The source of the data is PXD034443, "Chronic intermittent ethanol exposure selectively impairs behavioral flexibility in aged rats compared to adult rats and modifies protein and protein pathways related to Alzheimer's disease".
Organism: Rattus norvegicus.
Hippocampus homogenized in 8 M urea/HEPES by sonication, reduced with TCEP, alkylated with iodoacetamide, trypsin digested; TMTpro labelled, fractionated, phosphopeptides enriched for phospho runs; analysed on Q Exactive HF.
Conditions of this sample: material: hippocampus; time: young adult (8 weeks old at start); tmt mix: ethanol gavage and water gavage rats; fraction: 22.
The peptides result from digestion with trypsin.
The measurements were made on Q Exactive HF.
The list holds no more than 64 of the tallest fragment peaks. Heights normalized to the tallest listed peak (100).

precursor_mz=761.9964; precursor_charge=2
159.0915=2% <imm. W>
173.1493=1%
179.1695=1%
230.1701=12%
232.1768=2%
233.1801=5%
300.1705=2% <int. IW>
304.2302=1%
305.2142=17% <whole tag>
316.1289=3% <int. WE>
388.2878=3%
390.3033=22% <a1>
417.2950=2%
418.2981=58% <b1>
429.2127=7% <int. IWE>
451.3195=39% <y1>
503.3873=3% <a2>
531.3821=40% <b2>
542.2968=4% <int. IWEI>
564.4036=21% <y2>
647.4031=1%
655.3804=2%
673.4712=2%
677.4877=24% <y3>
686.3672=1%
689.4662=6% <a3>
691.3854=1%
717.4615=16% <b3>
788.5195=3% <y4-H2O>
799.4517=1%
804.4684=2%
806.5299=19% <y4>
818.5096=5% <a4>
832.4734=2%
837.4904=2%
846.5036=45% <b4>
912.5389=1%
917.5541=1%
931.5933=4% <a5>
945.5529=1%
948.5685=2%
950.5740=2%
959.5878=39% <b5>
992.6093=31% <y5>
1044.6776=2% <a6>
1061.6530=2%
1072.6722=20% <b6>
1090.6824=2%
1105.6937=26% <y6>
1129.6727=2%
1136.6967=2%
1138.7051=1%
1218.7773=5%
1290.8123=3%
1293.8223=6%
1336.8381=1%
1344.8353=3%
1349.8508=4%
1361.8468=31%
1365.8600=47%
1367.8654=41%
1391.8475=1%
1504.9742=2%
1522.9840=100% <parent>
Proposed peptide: [+304.2071]-LIWEILK[+304.2071]
Match confidence: 0.70
Other contenders: [+304.2071]-IIWELIK[+304.2071] (confidence 0.30)